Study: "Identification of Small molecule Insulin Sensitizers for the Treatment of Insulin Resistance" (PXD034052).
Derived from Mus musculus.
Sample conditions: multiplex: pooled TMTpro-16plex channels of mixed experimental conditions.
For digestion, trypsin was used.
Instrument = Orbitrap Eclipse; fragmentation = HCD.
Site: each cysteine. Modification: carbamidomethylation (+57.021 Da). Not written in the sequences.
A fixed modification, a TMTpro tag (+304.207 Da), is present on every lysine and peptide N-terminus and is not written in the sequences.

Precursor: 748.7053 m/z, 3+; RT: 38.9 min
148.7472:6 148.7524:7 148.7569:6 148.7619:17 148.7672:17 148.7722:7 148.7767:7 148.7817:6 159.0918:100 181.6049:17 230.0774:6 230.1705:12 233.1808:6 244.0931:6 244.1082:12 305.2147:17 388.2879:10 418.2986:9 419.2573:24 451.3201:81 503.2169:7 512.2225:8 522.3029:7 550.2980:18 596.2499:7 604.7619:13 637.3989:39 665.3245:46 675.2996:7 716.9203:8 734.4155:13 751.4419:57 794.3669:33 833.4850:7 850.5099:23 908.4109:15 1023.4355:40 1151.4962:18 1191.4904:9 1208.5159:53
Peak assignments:
451.3201 → y(1)
637.3989 → y(2)
751.4419 → y(3)
850.5099 → y(4)
419.2573 → b(1)
550.2980 → b(2)
665.3245 → b(3)
794.3669 → b(4)
908.4109 → b(5)
1023.4355 → b(6)
1151.4962 → b(7)
1208.5159 → b(8)
734.4155 → y(3)-NH3
833.4850 → y(4)-NH3
1191.4904 → b(8)-NH3
522.3029 → a(2)
230.0774 → internal ND
244.0931 → internal EN
244.1082 → internal GW
159.0918 → imm. W
305.2147 → cleaved tag
Likeliest peptide: NMDENDQGWVNWK
Match probability: 0.99
Elemental formula: C86[13C]14H148N22[15N]4O30S
Monoisotopic mass: 2243.0926 Da
Error: +0.6 ppm
Cleavages seen: 12 of 12
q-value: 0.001
Observed mass: 2243.094 Da
Residues whose order the peaks leave open: none